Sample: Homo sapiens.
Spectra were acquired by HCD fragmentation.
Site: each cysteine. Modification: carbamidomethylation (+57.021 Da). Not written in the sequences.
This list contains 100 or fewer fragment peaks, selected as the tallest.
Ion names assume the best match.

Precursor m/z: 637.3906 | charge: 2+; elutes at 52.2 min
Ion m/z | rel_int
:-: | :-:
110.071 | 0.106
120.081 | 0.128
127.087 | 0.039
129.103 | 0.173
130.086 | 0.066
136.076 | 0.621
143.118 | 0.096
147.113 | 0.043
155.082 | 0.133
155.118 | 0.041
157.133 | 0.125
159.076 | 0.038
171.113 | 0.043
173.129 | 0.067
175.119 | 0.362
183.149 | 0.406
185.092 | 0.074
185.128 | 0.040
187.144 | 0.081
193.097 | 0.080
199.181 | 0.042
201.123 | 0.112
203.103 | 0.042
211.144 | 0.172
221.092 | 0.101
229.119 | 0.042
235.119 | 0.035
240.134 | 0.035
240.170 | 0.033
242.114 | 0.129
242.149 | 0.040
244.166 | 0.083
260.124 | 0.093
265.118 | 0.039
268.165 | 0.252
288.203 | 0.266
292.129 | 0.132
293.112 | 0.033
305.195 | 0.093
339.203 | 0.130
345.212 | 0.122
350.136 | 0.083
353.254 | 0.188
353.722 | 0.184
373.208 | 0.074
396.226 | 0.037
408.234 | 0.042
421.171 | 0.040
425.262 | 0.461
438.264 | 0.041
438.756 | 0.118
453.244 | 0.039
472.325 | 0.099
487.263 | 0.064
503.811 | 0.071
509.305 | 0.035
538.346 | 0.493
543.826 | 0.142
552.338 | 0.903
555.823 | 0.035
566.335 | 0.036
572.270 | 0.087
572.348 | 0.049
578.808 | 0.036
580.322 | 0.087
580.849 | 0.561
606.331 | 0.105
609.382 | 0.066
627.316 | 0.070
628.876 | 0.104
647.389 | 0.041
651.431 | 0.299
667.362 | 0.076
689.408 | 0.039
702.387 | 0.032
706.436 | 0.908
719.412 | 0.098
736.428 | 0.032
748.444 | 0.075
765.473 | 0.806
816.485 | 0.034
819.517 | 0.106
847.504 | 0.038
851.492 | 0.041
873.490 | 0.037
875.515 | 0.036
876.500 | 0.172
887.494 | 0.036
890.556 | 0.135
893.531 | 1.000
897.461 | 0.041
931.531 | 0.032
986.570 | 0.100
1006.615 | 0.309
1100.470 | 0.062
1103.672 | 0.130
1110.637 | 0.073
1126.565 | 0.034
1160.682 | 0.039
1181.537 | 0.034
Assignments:
* 175.119 = y1
* 288.203 = y2
* 425.262 = y3
* 538.346 = y4
* 651.431 = y5
* 765.473 = y6
* 893.531 = y7
* 1006.615 = y8
* 503.811 = y8^2+
* 1103.672 = y9
* 552.338 = y9^2+
* 1160.682 = y10
* 580.849 = y10^2+
* 171.113 = b2
* 268.165 = b3
* 509.305 = b5
* 736.428 = b7
* 986.570 = b9
* 408.234 = y3-NH3
* 748.444 = y6-NH3
* 876.500 = y7-NH3
* 438.756 = y7-NH3^2+
* 543.826 = y9-NH3^2+
* 719.412 = b7-NH3
* 143.118 = a2
* 240.170 = a3
* 628.876 = precursor-NH3^2+
* 127.087 = int GP-CO
* 155.082 = int GP
* 183.149 = int PL-CO
* 211.144 = int PL
* 242.149 = int LQ
* 339.203 = int PLQ
* 396.226 = int GPLQ
* 453.244 = int PLQN
* 110.071 = imm. H
Top hit: LGPLQNLLHIR (almost certain, 99%)
Modifications: none
Calculated mass: 1272.7666 Da
Intensity explained: 58%
Protein match: Glycosylated lysosomal membrane protein (GLMP, Q8WWB7)
Protein positions: 50-60
Organism: Homo sapiens
Precursor neutral mass: 1272.767 Da
Order not fixed by the main ion series: none